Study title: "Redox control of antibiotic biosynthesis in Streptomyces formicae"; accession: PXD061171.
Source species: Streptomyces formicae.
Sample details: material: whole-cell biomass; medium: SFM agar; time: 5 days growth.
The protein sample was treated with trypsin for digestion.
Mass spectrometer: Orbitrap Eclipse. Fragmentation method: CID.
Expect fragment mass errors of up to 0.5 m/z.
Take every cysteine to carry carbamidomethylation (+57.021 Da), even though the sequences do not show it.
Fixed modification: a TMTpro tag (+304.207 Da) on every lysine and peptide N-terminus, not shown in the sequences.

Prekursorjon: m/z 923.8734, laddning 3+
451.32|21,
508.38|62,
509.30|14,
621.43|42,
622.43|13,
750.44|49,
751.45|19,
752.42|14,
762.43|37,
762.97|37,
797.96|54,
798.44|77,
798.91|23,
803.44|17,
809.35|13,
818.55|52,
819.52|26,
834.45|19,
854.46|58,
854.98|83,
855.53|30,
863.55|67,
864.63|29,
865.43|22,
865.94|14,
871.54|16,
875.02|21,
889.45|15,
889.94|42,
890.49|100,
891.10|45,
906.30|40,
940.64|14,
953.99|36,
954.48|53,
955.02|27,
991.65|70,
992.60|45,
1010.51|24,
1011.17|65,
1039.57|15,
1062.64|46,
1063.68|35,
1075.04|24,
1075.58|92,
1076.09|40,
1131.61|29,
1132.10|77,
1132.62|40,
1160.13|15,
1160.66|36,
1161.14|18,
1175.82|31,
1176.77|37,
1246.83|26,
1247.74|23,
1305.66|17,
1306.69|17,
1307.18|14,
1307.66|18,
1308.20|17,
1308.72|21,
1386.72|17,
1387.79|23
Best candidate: TEGIIPAIESAHALAGALEIGK
How sure: 65%
Could also be: TEGIIPAIESAHALAGALELGK (30%)
Neutral mass: 2768.598 Da
Ion assignments (best match): 890.49 [b15++]; 1075.58 [b19++]; 854.98 [b14++]; 1132.10 [b20++]; 798.44 [b13++]; 991.65 [y7]; 863.55 [y5]; 508.38 [y2]; 954.48 [b17++]; 818.55 [b5]; 750.44 [y4]; 1062.64 [y8]; 992.60 [y7 isotope]; 621.43 [y3]; 762.43 [b12++]; 1063.68 [y8 isotope]; 1175.82 [y9]; 864.63 [y5 isotope]; 819.52 [b5 isotope]; 1246.83 [y10]; 1010.51 [b18++]; 1247.74 [y10 isotope]; 451.32 [y1]; 751.45 [y4 isotope]; 1386.72 [b11]; 1160.13 [b21++]; 509.30 [y2 isotope]; 622.43 [y3 isotope]